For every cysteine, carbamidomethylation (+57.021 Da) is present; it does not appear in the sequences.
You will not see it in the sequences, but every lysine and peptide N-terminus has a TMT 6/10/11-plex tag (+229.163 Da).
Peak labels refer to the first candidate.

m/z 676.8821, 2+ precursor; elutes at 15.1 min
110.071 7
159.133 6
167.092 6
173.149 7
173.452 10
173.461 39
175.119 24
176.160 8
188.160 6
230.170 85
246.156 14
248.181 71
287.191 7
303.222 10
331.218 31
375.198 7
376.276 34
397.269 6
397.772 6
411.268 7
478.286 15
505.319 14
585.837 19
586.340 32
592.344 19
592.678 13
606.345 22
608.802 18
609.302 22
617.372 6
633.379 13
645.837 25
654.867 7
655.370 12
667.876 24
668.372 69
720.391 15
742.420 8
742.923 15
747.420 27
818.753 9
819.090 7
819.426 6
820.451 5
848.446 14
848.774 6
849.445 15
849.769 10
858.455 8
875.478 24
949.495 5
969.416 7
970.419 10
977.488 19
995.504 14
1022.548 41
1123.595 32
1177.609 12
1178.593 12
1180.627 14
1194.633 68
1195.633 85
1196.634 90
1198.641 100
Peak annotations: 376.276 = y1 +K, 505.319 = y2 +E, 633.379 = y3 +Q, 747.420 = y4 +N, 875.478 = y5 +Q, 1022.548 = y6 +F, 331.218 = b1 +T, 478.286 = b2 +F, 606.345 = b3 +Q, 720.391 = b4 +N, 848.446 = b5 +Q, 977.488 = b6 +E, 858.455 = y5-NH3, 303.222 = a1, 820.451 = a5, 949.495 = a6, 667.876 = prec-H2O++, 668.372 = prec-NH3++, 230.170 = cleaved tag, 849.445 = b5 M+1
Top candidate: TFQNQEK (0.99)
Mods: only the fixed ones
Error: -0.4 ppm
Share of listed intensity explained: 35%
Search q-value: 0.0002
Taxon: Homo sapiens
Order not shown by the fragments: none

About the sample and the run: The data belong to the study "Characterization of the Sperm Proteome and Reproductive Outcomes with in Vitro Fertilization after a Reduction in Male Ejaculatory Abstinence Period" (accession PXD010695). Sample organism: Homo sapiens. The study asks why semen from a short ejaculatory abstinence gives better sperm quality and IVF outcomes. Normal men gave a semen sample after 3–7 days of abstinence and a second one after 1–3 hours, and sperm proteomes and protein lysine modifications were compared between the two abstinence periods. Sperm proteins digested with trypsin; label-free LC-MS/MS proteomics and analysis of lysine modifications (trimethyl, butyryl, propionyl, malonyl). Recorded for this sample: material: sperm from semen; clinical group: normal. Digestion: trypsin. Note that the data were acquired on Orbitrap Fusion with HCD fragmentation.